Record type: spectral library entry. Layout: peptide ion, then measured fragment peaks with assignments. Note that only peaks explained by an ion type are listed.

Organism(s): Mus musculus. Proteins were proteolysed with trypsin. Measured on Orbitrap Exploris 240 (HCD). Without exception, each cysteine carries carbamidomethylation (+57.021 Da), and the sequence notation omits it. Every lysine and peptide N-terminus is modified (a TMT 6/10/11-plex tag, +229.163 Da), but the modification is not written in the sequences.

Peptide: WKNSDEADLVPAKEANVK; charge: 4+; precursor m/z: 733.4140
<230.166, 39.0> <tag ion>
<376.270, 18.7> <y1>
<387.251, 4.6> <b2^2>
<416.242, 4.9> <b1>
<444.273, 3.1> <b3^2>
<475.336, 6.4> <y2>
<526.347, 4.6> <int PAK>
<536.297, 6.6> <b5-H2O^2>
<545.300, 33.8> <b5^2>
<573.856, 5.5> <y6^2>
<589.380, 5.4> <y3>
<609.376, 3.3> <y7^2>
<609.822, 12.7> <b6^2>
<645.337, 4.7> <b7^2>
<655.386, 7.5> <int PAKE>
<657.901, 61.4> <y8^2>
<660.413, 14.6> <y4>
<702.850, 100.0> <b8^2>
<707.434, 5.2> <y9^2>
<729.158, 4.6> <parent-NH3^4>
<759.391, 30.0> <b9^2>
<763.976, 5.4> <y10^2>
<789.454, 8.3> <y5>
<808.925, 16.6> <b10^2>
<819.437, 4.1> <b16^3>
<840.463, 4.1> <int PAKEAN>
<857.004, 4.3> <y12^2>
<921.525, 3.0> <y13^2>
<922.023, 4.2> <y13^2 iso1>
<1314.794, 16.6> <y8>
<1404.697, 6.5> <b8>
<1517.776, 5.7> <b9>
<1616.838, 6.2> <b10>
Chance of being right: 99%

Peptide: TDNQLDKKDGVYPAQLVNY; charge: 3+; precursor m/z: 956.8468
<136.074, 42.6> <immonium Y>
<182.079, 19.9> <y1>
<230.166, 76.3> <tag ion>
<279.093, 39.0> <y2-NH3>
<296.119, 36.7> <y2>
<446.238, 52.4> <b2>
<873.489, 59.6> <b9^2>
<873.990, 100.0> <b9^2 iso1>
<902.000, 22.5> <b10^2>
<902.501, 37.6> <b10^2 iso1>
<916.442, 72.0> <b6>
<951.535, 39.3> <b11^2>
<952.035, 82.6> <b11^2 iso1>
<1033.064, 41.8> <b12^2>
<1117.109, 20.3> <b14^2>
<1181.138, 13.7> <b15^2>
Chance of being right: 99%

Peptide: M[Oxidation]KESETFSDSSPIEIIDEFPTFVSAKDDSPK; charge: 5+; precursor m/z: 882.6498
<120.079, 32.6> <immonium F>
<181.094, 7.0> <int PT-H2O>
<183.146, 19.8> <int PI-CO>
<199.105, 6.7> <int PT>
<211.141, 13.1> <int PI>
<230.166, 16.0> <tag ion>
<245.073, 8.1> <int DE>
<340.181, 28.1> <int PIE>
<358.155, 6.1> <int IDE>
<376.270, 9.5> <y1>
<473.321, 16.0> <y2>
<540.286, 6.2> <b5^2>
<560.352, 31.8> <y3>
<590.809, 9.1> <b6^2>
<609.849, 8.3> <y7^2>
<653.364, 20.0> <y8^2>
<664.341, 13.6> <b7^2>
<675.376, 10.5> <y4>
<702.897, 13.7> <y9^2>
<707.856, 9.6> <b8^2>
<765.368, 21.8> <b9^2>
<765.870, 24.6> <b9^2 iso1>
<776.431, 12.3> <y10^2>
<776.932, 12.8> <y10^2 iso1>
<790.401, 7.2> <y5>
<799.879, 8.3> <b10-H2O^2>
<800.379, 9.5> <b10-NH3^2>
<808.884, 17.9> <b10^2>
<826.953, 11.5> <y11^2>
<843.394, 52.6> <b11-H2O^2>
<852.399, 56.2> <b11^2>
<852.901, 66.0> <b11^2 iso1>
<866.473, 6.2> <y12-H2O^2>
<875.478, 83.9> <y12^2>
<875.980, 100.0> <y12^2 iso1>
<949.014, 13.4> <y13^2>
<949.515, 17.5> <y13^2 iso1>
<957.467, 13.7> <b13^2>
<957.968, 18.5> <b13^2 iso1>
<1021.986, 30.7> <b14^2>
<1022.487, 50.8> <b14^2 iso1>
<1071.043, 10.2> <y15^2>
<1071.545, 21.3> <y15^2 iso1>
<1305.720, 10.2> <y8>
Chance of being right: 99%